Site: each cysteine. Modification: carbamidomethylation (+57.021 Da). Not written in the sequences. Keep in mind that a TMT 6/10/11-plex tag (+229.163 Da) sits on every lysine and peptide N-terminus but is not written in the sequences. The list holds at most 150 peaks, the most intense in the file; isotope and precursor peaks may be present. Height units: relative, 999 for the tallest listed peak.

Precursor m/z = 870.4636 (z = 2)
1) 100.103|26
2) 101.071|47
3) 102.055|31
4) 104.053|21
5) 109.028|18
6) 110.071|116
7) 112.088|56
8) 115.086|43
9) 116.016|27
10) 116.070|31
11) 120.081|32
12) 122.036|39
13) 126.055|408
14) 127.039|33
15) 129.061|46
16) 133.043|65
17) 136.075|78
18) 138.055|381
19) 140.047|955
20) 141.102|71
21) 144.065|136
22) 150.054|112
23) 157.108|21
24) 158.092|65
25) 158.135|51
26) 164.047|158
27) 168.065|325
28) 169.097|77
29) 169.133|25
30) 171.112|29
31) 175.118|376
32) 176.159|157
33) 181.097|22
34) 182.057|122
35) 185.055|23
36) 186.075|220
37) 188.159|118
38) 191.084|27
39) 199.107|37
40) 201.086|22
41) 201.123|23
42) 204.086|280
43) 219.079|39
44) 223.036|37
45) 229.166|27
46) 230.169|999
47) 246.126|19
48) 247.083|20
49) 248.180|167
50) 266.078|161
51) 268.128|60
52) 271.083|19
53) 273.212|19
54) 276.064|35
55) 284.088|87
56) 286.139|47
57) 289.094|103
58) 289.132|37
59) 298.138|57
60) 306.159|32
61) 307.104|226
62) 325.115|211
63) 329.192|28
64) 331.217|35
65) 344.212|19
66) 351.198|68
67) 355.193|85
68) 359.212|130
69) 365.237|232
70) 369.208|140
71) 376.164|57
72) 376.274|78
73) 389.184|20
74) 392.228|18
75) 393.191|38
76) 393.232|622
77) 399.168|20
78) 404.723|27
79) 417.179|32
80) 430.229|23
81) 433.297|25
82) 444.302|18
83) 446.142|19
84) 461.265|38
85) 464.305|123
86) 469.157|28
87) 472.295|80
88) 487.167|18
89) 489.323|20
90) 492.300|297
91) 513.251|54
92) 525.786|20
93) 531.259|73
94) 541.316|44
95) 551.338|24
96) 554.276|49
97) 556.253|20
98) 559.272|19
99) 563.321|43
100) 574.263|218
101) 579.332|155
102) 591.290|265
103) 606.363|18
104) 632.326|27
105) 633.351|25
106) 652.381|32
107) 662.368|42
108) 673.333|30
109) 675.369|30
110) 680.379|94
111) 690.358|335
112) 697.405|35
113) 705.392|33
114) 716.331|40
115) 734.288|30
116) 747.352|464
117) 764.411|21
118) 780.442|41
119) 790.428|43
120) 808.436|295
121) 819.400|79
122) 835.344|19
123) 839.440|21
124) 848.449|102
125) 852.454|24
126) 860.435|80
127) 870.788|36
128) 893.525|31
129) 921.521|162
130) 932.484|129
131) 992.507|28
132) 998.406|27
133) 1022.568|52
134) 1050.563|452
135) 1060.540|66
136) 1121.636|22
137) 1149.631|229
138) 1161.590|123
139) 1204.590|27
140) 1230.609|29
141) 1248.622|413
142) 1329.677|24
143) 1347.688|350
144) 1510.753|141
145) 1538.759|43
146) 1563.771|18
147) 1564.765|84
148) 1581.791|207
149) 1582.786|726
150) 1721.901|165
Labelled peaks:
  230.169 intact tag
  393.232 b1
  1050.563 b7
  1248.622 y11
  175.118 y1
  1347.688 y12
  690.358 y6
  492.300 b2
  808.436 b5
  591.290 y5
  365.237 a1
  1149.631 b8
  574.263 y5-NH3
  921.521 b6
  579.332 b3
  932.484 y8
  1161.590 y10
  464.305 a2
  680.379 b4
  819.400 y7
  136.075 immonium Y
  1060.540 y9
  158.092 y1-NH3
  268.128 int(PTS-H2O)
  376.164 y3-NH3
  112.088 immonium R-NH3
  1022.568 a7
  286.139 int(PTS)
  101.071 immonium Q
  790.428 b5-H2O
  662.368 b4-H2O
  780.442 a5
  393.191 y3
  289.132 y2-NH3
  306.159 y2
  652.381 a4
  417.179 int(PTSM)
  893.525 a6
  102.055 immonium E
  673.333 y6-NH3
  1230.609 y11-H2O
  551.338 a3
  1329.677 y12-H2O
  430.229 int(STQL)
  1121.636 a8
  104.053 immonium M
  157.108 y1-H2O
Possible sequences:
- YVSTQLEVPTSMR 0.99
Modifications: only the fixed ones
Calculated monoisotopic mass: 1738.9127 Da
Matched intensity: 43%
Backbone bonds with an ion: 11 of 12
Organism: Nematostella vectensis
Measured neutral mass: 1738.913 Da
Stretches of unproven order: P9-T10

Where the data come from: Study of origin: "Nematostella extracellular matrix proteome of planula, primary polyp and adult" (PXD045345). The sample was sourced from Nematostella vectensis. Sample details: material: decellularized mesoglea (extracellular matrix). Protease: trypsin. Measured on Q Exactive.